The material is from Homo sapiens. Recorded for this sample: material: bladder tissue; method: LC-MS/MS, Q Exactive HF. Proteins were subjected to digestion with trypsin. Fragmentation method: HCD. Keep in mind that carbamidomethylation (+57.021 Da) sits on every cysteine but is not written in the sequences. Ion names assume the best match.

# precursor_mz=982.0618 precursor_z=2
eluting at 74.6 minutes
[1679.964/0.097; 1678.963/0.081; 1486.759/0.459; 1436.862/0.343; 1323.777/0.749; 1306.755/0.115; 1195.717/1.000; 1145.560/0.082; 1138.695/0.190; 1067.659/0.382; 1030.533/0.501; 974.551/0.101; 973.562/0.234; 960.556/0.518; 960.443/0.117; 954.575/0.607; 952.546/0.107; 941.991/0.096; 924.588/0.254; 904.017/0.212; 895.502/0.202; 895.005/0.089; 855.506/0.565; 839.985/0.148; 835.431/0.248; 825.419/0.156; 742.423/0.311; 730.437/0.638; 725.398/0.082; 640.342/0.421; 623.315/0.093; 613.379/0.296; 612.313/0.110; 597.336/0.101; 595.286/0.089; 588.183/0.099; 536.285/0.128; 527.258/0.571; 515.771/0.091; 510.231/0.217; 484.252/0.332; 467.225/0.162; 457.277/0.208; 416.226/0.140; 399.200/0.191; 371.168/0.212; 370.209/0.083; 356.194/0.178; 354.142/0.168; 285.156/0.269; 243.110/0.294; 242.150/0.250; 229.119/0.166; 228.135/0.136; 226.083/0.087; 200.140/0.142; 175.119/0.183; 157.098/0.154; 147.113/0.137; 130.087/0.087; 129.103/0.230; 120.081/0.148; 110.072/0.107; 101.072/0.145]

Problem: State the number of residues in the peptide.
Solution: 17 residues.

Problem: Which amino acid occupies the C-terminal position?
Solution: Lysine (K).

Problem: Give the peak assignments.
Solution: 147.113 [y1], 457.277 [y4], 613.379 [y5], 742.423 [y6], 855.506 [y7], 954.575 [y8], 1067.659 [y9], 1138.695 [y10], 1195.717 [y11], 1323.777 [y12], 1436.862 [y13], 1678.963 [y15], 839.985 [y15 2+], 904.017 [y16 2+], 157.098 [b1], 285.156 [b2], 399.200 [b3], 527.258 [b4], 640.342 [b5], 825.419 [b7], 130.087 [y1-NH3], 725.398 [y6-NH3], 1306.755 [y12-NH3], 895.005 [y16-H2O 2+], 895.502 [y16-NH3 2+], 510.231 [b4-NH3], 623.315 [b5-NH3], 129.103 [a1], 242.150 [QL internal], 243.110 [QN internal], 356.194 [NQL internal], 370.209 [QLQ internal], 371.168 [QNQ internal], 484.252 [QNQL internal], 101.072 [immonium Q], 1679.964 [y15 iso1]

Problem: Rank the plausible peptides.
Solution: [+43.0058]-LQNQLQGAIVIERPNVK (firm)

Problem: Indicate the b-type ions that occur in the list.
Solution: b1, b2, b3, b4, b5 and b7.